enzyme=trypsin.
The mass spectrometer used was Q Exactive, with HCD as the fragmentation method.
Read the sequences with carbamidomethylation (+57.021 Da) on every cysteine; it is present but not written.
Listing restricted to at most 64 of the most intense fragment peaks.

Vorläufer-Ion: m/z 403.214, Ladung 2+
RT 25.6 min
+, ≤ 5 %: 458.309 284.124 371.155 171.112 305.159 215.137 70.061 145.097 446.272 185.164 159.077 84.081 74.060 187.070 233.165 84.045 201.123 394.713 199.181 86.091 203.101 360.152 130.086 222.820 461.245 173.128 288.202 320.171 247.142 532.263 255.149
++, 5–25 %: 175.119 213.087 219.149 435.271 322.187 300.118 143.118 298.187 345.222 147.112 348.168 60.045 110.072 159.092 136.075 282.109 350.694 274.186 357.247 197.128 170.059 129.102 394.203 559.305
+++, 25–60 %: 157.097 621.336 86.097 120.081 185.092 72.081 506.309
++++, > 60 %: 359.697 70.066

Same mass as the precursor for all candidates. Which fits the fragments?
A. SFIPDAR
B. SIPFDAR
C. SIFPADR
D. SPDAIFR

D - SPDAIFR. b and y ions matched to peaks: 2 for A, 3 for B, 3 for C and 9 for D.

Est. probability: 0.99
Fragment matches:
y1 175.119
y2 322.187
y3 435.271
y4 506.309
y5 621.336
y6^2+ 359.697
b2 185.092
b3 300.118
b4 371.155
y2-NH3 305.159
y6-H2O^2+ 350.694
b3-H2O 282.109
a1 60.045
a2 157.097
internal DA-CO 159.077
internal DA 187.070
internal PD 213.087
internal PDA 284.124
imm. P 70.066
imm. L/I 86.097
imm. F 120.081